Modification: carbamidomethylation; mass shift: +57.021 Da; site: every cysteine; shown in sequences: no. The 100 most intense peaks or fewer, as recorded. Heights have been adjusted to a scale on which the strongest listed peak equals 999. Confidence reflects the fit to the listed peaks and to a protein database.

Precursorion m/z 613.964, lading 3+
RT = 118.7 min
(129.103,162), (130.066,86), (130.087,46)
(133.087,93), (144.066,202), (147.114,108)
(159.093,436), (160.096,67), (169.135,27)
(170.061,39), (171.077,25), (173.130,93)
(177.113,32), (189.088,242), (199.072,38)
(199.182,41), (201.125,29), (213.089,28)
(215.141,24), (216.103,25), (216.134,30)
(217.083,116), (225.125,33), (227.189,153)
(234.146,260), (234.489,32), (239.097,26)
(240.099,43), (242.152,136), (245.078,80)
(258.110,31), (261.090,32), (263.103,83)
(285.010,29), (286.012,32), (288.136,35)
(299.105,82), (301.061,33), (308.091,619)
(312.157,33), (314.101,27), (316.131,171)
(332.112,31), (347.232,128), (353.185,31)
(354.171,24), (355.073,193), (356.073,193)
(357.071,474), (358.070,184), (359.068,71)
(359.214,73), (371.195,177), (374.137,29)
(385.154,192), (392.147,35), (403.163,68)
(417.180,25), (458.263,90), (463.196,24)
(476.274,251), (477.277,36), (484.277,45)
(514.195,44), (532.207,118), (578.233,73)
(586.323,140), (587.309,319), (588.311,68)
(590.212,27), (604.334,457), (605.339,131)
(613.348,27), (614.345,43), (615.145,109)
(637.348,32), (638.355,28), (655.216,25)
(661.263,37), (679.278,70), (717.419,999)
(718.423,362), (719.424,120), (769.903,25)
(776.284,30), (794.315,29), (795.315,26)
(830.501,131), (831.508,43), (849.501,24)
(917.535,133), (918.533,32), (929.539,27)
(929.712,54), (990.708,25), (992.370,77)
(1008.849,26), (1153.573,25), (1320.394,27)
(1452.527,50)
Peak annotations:
129.103 y1-H2O
130.087 y1-NH3
147.114 y1
159.093 immonium W
160.096 immonium W isotope
173.130 internal SI-CO
189.088 a2
199.072 b2-H2O
201.125 internal SI
216.134 y2-H2O
217.083 b2
234.146 y2
240.099 internal QE-H2O
242.152 internal LQ
245.078 internal DE
258.110 internal QE
263.103 internal FD
288.136 internal TW
314.101 internal DES-H2O
316.131 internal WE
332.112 internal DES
347.232 y3
353.185 internal LQE-H2O
359.214 y6++
371.195 internal LQE
374.137 internal EFD-H2O
385.154 b3-H2O
392.147 internal EFD
403.163 b3
417.180 internal TWE
458.263 y4-H2O
476.274 y4
477.277 y4 isotope
484.277 internal ILQE
514.195 b4-H2O
532.207 b4
578.233 internal WEFD
586.323 y5-H2O
587.309 y5-NH3
588.311 y5-NH3 isotope
604.334 y5
605.339 y5 isotope
661.263 b5-H2O
679.278 b5
717.419 y6
718.423 y6 isotope
719.424 y6 2nd isotope
776.284 b6-H2O
830.501 y7
831.508 y7 isotope
917.535 y8
918.533 y8 isotope
992.370 b8-H2O
Suggested sequence: DTWEFDESILQELSK
Est. probability: 0.99
Next best: nothing close
Mods: none; Monoisotopic mass: 1838.8574 Da; Intensity explained: 66%; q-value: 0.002; Measured neutral mass: 1838.870 Da

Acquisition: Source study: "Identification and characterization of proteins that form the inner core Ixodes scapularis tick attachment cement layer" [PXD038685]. The study's record names Ixodes scapularis and Oryctolagus cuniculus. The sample: extract: urea protein extract, trypsin digest. Proteins were subjected to digestion with trypsin. Instrument = Q Exactive HF.